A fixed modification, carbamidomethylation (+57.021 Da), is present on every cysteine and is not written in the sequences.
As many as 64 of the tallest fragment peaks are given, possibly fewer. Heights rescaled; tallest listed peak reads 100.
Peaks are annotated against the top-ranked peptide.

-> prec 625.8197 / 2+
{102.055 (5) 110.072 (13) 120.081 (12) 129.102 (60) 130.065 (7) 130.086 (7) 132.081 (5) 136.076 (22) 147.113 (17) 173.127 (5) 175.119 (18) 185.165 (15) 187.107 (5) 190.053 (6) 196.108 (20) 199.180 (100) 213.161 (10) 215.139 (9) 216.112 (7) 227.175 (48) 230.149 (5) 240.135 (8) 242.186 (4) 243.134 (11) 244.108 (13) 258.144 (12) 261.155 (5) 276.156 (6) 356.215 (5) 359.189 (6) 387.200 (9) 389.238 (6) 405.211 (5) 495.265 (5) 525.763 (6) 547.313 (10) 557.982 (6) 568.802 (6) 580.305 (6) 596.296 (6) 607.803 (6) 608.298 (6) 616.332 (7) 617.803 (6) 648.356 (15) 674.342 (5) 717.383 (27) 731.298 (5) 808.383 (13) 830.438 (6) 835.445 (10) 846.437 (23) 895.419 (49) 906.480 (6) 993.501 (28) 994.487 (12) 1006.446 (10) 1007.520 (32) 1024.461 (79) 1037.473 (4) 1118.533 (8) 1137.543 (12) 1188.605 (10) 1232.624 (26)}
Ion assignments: 147.113 = y1 +K | 276.156 = y2 +E | 389.238 = y3 +L | 547.313 = y5 +SA | 648.356 = y6 +T | 808.383 = y7 +C | 895.419 = y8 +S | 1024.461 = y9 +E | 1137.543 = y10 +L | 227.175 = b2 +LL | 356.215 = b3 +E | 129.102 = y1-18 | 130.086 = y1-17 | 258.144 = y2-18 | 1006.446 = y9-18 | 199.180 = a2 | 215.139 = int LE-28 | 243.134 = int LE | 102.055 = E immonium
Plausible peptides: {"LLESCTSALEK": 0.99}
Modified residues: only the fixed ones
Formula: C52H91N13O20S
Calculated monoisotopic mass: 1249.6224 Da
Error: +2.0 ppm
Matched intensity: 51%
Cleavages seen: 9 of 10
Protein's organism: Arabidopsis thaliana
Measured neutral mass: 1249.625 Da
Stretches of unproven order: S7-A8

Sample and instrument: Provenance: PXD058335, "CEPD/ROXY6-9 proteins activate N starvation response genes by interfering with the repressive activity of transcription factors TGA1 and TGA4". The sample is from Arabidopsis thaliana. Experimental condition: strain: Col-0; material: root; treatment: biotin 150 µM, 1 h; extract: streptavidin pull-down of biotinylated proteins. Enzyme: trypsin. The mass spectrometer used for acquisition was Q Exactive HF. Peaks come from MaxQuant's processed lists, in which most multiply charged fragments are given as 1+.